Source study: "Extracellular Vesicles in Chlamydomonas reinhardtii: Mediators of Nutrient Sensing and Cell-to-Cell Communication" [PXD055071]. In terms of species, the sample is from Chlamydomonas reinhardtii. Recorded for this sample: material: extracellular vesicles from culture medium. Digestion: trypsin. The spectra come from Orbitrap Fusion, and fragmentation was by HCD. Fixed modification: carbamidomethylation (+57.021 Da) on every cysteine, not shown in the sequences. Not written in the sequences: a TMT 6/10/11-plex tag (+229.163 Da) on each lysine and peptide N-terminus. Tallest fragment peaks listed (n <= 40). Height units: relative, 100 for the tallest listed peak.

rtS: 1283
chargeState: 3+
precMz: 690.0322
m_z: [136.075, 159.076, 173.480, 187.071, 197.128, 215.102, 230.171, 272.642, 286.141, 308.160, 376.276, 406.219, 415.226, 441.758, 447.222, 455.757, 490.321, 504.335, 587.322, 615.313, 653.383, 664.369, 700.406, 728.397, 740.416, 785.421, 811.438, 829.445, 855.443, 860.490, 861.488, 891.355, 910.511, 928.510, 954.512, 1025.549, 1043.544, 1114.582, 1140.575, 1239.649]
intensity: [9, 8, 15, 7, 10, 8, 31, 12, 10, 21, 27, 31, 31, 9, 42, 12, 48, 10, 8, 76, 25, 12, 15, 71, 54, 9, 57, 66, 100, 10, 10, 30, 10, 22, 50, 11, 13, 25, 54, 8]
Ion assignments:
m/z 376.276: y1
m/z 490.321: y2
m/z 653.383: y3
m/z 740.416: y4
m/z 855.443: y5
m/z 954.512: y6
m/z 1025.549: y7
m/z 1140.575: y8
m/z 1239.649: y9
m/z 811.438: y13++
m/z 447.222: b2
m/z 615.313: b4
m/z 728.397: b5
m/z 829.445: b6
m/z 928.510: b7
m/z 1043.544: b8
m/z 1114.582: b9
m/z 910.511: b7-H2O
m/z 587.322: a4
m/z 700.406: a5
m/z 159.076: internal N[Deamidated]A-CO
m/z 187.071: internal N[Deamidated]A
m/z 215.102: internal VN[Deamidated]
m/z 286.141: internal VN[Deamidated]A
m/z 136.075: imm(Y)
m/z 230.171: intact tag
Candidate peptides: {"GCPALTVN[Deamidated]AVDSYNK": 0.99}
Modified residues: deamidation on N8
Precursor mass error: +1.7 ppm
Intensity explained: 79%
Cleavages seen: 12 of 14
Precursor neutral mass: 2067.075 Da